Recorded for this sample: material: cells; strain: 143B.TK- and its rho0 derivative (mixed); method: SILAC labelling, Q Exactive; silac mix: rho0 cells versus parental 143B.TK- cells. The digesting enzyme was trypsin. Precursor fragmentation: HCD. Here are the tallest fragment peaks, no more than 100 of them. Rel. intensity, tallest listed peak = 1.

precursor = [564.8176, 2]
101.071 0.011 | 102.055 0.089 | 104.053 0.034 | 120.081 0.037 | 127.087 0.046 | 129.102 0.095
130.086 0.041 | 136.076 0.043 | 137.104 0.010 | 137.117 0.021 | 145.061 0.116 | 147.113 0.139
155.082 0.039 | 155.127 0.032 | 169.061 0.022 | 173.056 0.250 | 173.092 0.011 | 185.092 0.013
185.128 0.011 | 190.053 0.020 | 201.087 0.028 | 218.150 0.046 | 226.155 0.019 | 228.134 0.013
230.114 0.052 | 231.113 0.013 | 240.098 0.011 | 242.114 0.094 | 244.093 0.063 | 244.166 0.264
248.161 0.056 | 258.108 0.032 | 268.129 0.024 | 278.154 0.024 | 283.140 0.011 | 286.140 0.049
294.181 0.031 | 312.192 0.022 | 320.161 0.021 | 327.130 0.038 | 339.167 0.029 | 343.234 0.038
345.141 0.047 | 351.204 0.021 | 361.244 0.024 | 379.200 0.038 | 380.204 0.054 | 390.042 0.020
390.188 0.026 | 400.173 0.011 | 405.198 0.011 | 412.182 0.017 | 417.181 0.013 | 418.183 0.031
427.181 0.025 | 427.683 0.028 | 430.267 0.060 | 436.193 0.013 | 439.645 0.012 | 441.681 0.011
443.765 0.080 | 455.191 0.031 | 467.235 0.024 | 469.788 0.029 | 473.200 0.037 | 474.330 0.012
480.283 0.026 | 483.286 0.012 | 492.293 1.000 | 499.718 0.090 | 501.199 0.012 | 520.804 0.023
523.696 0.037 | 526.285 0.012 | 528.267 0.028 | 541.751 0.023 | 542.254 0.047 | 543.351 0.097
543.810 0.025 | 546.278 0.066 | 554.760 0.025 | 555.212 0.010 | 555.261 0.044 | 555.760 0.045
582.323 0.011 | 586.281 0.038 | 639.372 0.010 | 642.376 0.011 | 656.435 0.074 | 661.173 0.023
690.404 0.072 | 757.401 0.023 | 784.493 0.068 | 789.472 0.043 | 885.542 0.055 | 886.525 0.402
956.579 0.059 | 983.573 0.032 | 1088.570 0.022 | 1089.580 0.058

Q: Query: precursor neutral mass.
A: By the relation M = (m/z − 1.00728) × 2, M is 1127.621 Da.

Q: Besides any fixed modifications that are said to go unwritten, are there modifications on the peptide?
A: Yes, record carbamylation on the N-terminus.

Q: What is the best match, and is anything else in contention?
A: [Carbamyl]-EATQILSVPK
Posterior probability: 99%

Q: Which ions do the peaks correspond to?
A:
101.07 → Imm-Q
102.06 → Imm-E
129.10 → y1-18
130.09 → y1-17
145.06 → a1
147.11 → y1
173.06 → b1
226.16 → y2-18
244.09 → b2
244.17 → y2
327.13 → b3-18
343.23 → y3
345.14 → b3
430.27 → y4
455.19 → b4-18
469.79 → y9-18^2+
473.20 → b4
543.35 → y5
586.28 → b5
656.44 → y6
784.49 → y7
885.54 → y8
956.58 → y9

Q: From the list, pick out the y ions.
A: y1, y2, y3, y4, y5, y6, y7, y8 and y9.

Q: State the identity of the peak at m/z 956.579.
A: The peak at m/z 956.579 belongs to y9, i.e. the last 9 residues (ATQILSVPK), charge 1+.

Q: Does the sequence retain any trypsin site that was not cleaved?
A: None.

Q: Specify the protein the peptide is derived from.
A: Lamina-associated polypeptide 2, isoform alpha (TMPO, P42166), residues 526 to 535.